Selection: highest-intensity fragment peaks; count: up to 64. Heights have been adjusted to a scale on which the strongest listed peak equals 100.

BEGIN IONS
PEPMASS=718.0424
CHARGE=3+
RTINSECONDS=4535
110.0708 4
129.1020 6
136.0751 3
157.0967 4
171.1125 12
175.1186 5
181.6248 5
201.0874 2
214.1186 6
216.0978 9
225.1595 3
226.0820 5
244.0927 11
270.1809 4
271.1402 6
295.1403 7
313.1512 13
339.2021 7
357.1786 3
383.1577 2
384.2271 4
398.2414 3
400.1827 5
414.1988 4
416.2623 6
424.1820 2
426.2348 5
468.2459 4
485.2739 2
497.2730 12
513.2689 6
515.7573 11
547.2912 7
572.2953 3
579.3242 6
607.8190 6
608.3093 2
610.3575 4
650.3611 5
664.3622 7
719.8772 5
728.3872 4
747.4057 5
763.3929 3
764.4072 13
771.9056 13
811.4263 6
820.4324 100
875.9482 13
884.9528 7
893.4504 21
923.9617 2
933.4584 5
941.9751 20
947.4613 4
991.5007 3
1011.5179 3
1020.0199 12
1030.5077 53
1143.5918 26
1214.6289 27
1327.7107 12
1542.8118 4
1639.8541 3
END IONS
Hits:
* IGVNEPSQLAIHENAYGLAR: 0.99
PTMs: none | Elemental formula: C94H150N28O30 | Monoisotopic mass: 2151.1073 Da | Precursor mass error: -0.9 ppm | Matched intensity: 90% | Bond coverage: 17 of 19 | Source protein: Fructose-bisphosphate aldolase 6, cytosolic (FBA6, Q9SJQ9) | Neutral mass: 2151.105 Da
Ion assignments: 110.0708 imm H, 129.1020 int GV-CO, 136.0751 imm Y, 157.0967 int GV, 171.1125 b2, 175.1186 y1, 214.1186 int VN, 216.0978 int SQ, 226.0820 int NE-H2O, 244.0927 int NE, 270.1809 b3, 271.1402 int GVN, 295.1403 int PSQ-H2O, 313.1512 int PSQ, 384.2271 b4, 400.1827 int GVNE, 416.2623 y4, 426.2348 int PSQL, 485.2739 a5, 497.2730 int PSQLA, 513.2689 b5, 515.7573 y9^2, 572.2953 y10^2, 579.3242 y5, 607.8190 y11^2, 610.3575 int PSQLAI, 650.3611 y6, 664.3622 y12^2, 719.8772 y13-NH3^2, 728.3872 y13^2, 763.3929 y14-NH3^2, 764.4072 y7, 771.9056 y14^2, 811.4263 y15-H2O^2, 820.4324 y15^2, 875.9482 y16-H2O^2, 884.9528 y16^2, 893.4504 y8, 933.4584 y17-NH3^2, 941.9751 y17^2, 991.5007 y18^2, 1011.5179 y19-NH3^2, 1020.0199 y19^2, 1030.5077 y9, 1143.5918 y10, 1214.6289 y11, 1327.7107 y12, 1542.8118 y14, 1639.8541 y15

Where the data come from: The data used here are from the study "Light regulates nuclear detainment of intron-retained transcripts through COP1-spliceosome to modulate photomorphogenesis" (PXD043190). Species sampled: Arabidopsis thaliana. Experimental condition: genotype: DCS3 overexpression (HA tag); treatment: immunoprecipitation bait DCS3 (HA tag). Digest: trypsin. MS2 spectra: HCD, acquired on Orbitrap Fusion.